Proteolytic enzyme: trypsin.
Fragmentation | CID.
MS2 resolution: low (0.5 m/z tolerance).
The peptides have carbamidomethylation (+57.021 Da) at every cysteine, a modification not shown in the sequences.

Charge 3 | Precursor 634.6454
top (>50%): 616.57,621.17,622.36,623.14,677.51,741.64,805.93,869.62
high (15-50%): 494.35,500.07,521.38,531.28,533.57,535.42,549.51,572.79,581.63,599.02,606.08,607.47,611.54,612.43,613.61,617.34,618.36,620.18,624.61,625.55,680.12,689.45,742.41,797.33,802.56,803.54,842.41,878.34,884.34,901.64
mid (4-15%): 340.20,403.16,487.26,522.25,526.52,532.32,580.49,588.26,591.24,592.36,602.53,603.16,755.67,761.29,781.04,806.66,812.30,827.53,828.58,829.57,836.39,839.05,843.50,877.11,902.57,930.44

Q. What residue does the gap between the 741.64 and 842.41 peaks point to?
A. The match is threonine (T): gap 100.77, residue mass 101.05.

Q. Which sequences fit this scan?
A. QYQELRELTSQYTDK
Est. probability: 0.99
Close rivals: none close

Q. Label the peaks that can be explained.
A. 526.52 is y4+, 741.64 is y6+, 842.41 is y7+, 621.17 is y10++, 677.51 is y11++, 805.93 is y13++, 549.51 is b4+, 581.63 is b9++, 843.50 is y7+ 13C